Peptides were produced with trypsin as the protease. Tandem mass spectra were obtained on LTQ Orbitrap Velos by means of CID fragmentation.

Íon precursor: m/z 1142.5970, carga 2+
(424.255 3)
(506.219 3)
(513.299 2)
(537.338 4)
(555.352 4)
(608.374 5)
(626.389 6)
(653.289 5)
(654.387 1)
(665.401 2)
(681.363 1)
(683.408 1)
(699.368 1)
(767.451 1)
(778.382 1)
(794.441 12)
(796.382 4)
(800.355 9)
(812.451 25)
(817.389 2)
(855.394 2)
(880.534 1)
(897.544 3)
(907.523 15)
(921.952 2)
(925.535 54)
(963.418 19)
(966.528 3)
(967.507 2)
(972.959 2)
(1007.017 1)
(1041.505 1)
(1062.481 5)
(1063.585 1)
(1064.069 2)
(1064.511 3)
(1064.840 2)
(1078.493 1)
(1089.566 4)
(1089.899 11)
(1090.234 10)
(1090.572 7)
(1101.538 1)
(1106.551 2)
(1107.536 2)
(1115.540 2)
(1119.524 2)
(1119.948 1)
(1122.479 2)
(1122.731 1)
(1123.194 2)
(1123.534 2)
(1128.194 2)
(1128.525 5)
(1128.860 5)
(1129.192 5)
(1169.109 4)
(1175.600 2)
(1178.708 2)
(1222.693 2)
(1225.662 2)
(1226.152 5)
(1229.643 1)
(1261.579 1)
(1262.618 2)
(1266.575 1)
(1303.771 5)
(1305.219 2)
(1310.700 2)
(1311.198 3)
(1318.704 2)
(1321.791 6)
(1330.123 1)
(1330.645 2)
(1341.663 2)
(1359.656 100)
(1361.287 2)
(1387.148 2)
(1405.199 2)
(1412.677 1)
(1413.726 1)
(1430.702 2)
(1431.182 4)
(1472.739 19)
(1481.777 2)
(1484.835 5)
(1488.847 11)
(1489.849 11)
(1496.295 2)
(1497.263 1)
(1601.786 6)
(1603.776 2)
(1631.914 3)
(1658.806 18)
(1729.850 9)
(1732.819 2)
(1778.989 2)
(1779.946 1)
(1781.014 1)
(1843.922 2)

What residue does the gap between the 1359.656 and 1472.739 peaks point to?
The gap is 113.083, which matches leucine or isoleucine (L/I), residue mass 113.084.

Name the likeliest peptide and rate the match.
SALGLIAGEIPLSVYFFN[Deamidated]ESR (good, 95%)

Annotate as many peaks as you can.
y4: 506.22
y5: 653.29
y6: 800.36
y7: 963.42
y8: 1062.48
y10: 1262.62
y11: 1359.66
y12: 1472.74
y13: 1601.79
y14: 1658.81
y15: 1729.85
y16++: 921.95
y18++: 1007.02
b6: 555.35
b7: 626.39
b8: 683.41
b9: 812.45
b10: 925.54
b13: 1222.69
b14: 1321.79
b15: 1484.84
b16: 1631.91
b17: 1778.99
y11-H2O: 1341.66
y20-NH3++: 1090.57
b5-H2O: 424.26
b6-H2O: 537.34
b7-H2O: 608.37
b8-H2O: 665.40
b9-H2O: 794.44
b10-H2O: 907.52
b14-H2O: 1303.77
a10: 897.54

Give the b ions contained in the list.
b6, b7, b8, b9, b10, b13, b14, b15, b16 and b17.

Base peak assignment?
m/z 1359.656 is y11: the last 11 residues (PLSVYFFNESR), charge 1+.